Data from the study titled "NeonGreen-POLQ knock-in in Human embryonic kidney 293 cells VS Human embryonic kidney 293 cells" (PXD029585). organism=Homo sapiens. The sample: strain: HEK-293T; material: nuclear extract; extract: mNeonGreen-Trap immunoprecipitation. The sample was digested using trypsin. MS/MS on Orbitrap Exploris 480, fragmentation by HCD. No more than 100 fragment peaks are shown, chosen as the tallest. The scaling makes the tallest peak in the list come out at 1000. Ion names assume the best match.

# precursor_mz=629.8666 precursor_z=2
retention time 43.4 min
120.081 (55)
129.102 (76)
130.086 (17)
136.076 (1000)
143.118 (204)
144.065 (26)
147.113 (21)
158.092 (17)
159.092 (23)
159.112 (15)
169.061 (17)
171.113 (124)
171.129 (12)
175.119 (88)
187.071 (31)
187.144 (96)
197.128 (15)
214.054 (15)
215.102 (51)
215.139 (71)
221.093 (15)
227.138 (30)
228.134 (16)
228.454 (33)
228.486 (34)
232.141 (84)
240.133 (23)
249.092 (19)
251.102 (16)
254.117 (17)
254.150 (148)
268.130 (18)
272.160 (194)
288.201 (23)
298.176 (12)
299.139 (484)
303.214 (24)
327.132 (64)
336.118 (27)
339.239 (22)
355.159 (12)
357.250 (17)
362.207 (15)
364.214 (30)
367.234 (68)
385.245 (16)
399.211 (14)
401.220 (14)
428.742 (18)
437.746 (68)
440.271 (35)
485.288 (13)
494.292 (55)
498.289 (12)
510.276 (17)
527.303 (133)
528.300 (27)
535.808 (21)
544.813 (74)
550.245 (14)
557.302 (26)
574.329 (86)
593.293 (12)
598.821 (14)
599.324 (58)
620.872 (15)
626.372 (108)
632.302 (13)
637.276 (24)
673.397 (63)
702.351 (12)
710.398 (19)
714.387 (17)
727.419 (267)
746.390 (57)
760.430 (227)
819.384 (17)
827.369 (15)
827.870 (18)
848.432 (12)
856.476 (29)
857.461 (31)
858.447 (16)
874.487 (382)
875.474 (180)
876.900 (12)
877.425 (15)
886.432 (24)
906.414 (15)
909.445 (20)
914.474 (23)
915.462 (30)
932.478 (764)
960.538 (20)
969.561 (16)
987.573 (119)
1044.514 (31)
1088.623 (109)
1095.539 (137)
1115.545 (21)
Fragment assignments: imm. F (120.08), y1-NH3 (158.09), y1 (175.12), b3-H2O (254.15), b3 (272.16), a4 (357.25), b4-H2O (367.23), b4 (385.25), y7-H2O(2+) (428.74), y7(2+) (437.75), b9-H2O(2+) (485.29), b9(2+) (494.29), prec-H2O(2+) (620.87), y7-H2O (856.48), y7-NH3 (857.46), y7 (874.49), b9-H2O (969.56), b9 (987.57)
Proposed sequence: LASLLEGRFPR
ID confidence: 0.85
Next best: anything else [0.15]
Modifications: none
Intensity explained: 19%
Cleavages seen: 4 of 10
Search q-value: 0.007
From protein: SH3 and multiple ankyrin repeat domains protein 3 (SHANK3, Q9BYB0)
Protein positions: 864-874
Protein's organism: Homo sapiens
Residues the ladder does not order: L1-S3, L5-F9